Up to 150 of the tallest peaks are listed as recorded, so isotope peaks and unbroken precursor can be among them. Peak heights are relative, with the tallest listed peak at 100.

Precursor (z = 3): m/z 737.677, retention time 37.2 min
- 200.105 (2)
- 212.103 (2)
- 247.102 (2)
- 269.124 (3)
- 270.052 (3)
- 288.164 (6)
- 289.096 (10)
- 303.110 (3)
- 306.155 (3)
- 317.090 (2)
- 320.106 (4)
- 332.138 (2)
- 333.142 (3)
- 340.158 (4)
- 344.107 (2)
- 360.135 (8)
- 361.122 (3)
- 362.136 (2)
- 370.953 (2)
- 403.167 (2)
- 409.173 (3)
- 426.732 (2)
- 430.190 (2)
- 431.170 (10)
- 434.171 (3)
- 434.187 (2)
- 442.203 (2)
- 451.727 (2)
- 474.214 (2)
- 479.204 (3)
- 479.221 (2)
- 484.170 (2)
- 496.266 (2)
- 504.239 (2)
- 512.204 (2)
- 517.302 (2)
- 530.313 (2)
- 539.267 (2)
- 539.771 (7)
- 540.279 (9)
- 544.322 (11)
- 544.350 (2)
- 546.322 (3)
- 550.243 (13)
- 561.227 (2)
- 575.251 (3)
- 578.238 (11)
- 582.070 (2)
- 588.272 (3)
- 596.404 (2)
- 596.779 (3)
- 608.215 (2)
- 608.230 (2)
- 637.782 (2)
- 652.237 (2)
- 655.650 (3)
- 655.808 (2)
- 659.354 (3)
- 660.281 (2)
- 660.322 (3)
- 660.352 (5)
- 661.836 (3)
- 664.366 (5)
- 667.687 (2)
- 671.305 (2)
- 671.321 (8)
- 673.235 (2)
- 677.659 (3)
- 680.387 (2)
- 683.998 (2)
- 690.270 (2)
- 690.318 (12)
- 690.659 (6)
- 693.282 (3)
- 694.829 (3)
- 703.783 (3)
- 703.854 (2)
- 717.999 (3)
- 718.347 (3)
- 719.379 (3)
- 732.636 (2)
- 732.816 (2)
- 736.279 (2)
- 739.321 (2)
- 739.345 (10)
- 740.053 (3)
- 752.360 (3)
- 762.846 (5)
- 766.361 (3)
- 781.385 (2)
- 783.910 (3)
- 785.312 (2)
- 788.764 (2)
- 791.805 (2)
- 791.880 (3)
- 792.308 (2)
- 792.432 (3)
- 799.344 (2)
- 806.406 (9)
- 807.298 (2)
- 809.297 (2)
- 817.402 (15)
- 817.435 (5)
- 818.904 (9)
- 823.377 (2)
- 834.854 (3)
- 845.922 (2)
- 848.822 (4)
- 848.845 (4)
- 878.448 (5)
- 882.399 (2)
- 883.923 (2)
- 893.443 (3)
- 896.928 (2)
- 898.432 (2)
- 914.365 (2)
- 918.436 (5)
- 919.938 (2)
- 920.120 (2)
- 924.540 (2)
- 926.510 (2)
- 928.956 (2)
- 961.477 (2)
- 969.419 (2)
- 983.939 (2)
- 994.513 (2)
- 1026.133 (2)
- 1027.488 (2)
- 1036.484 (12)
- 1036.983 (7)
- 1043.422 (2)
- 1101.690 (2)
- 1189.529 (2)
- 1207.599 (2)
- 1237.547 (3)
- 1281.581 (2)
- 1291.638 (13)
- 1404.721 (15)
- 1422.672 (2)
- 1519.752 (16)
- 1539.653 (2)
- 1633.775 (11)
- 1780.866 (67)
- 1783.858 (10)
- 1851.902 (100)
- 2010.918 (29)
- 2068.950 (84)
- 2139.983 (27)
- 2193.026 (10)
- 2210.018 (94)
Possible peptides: {"AAGC(+57.02)AFNDIVDRDFDAQVAR": 0.99}
Modifications: carbamidomethylation on C4; Monoisotopic mass: 2210.0175 Da; Explained intensity: 47%; Bond coverage: 14 of 19; Protein's organism: Caulobacter vibrioides; Measured neutral mass: 2210.009 Da; Order not shown by the fragments: R12-D13, A16-R20
Identified fragments: 200.105 b3, 289.096 AGC(+57.02) internal, 332.138 a4, 360.135 b4, 431.170 b5, 539.267 y9++, 544.322 y5, 550.243 a6, 578.238 b6, 588.272 y10-NH3++, 596.779 y10++, 659.354 y6, 690.318 y18+++, 806.406 y7, 807.298 b8, 817.402 y14++, 1291.638 y11, 1404.721 y12, 1519.752 y13, 1633.775 y14, 1780.866 y15, 1851.902 y16, 2068.950 y18, 2139.983 y19

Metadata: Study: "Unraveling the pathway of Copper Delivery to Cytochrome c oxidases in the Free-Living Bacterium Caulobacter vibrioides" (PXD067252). The sample was prepared from Caulobacter vibrioides NA1000. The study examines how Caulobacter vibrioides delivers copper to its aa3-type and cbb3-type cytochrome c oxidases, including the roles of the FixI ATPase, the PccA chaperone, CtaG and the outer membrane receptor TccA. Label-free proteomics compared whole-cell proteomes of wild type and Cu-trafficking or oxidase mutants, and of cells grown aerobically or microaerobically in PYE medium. Sample details: strain: NA1000; material: whole cells. Proteins were digested with trypsin. Instrument used: timsTOF Pro.